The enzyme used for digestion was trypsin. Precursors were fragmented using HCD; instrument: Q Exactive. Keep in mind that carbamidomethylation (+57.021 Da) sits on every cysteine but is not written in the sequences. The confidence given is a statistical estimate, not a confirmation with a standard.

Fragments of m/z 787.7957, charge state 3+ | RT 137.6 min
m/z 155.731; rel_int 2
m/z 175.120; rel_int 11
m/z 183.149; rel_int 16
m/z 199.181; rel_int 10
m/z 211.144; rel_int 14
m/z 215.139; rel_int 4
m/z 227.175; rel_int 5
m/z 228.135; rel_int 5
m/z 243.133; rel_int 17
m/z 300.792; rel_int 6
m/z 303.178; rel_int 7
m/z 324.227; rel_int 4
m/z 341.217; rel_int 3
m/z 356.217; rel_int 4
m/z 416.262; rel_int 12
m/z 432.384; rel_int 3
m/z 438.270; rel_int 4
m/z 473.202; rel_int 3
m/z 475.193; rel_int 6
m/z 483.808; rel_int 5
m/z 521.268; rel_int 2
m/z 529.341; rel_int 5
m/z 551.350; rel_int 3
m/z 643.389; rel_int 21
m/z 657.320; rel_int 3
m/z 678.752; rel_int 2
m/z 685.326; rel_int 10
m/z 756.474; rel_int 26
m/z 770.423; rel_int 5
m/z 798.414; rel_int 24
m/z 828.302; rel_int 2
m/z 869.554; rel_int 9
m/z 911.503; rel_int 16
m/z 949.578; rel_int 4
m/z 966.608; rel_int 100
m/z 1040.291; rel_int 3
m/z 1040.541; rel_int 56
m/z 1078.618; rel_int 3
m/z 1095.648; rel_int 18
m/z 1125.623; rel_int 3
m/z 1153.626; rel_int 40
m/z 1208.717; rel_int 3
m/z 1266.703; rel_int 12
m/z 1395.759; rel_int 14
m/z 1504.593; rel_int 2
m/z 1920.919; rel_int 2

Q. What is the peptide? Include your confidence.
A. [Gln->pyro-Glu]-QPEHPLILELLEPLLNIIQR (90%)

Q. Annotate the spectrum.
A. {"y1": 175.120, "int. PL-CO": 183.149, "int. LI-CO": 199.181, "int. PL": 211.144, "int. LE-CO": 215.139, "int. LI": 227.175, "int. LN": 228.135, "int. LE": 243.133, "y2": 303.178, "int. PLI": 324.227, "int. LLN": 341.217, "int. ILE": 356.217, "y3": 416.262, "int. PLLN": 438.270, "b4": 475.193, "y8²⁺": 483.808, "y4": 529.341, "y5": 643.389, "b6": 685.326, "y6": 756.474, "a7": 770.423, "b7": 798.414, "y7": 869.554, "b8": 911.503, "y8-NH3": 949.578, "y8": 966.608, "b9": 1040.541, "y9-NH3": 1078.618, "y9": 1095.648, "a10": 1125.623, "b10": 1153.626, "b11": 1266.703, "b12": 1395.759}

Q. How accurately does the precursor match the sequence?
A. Calc. m/z 787.7895, error +7.8 ppm.

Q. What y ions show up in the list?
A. y1, y2, y3, y4, y5, y6, y7, y8 and y9.

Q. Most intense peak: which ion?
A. It is y8 at m/z 966.608: the last 8 residues (PLLNIIQR), charge 1+.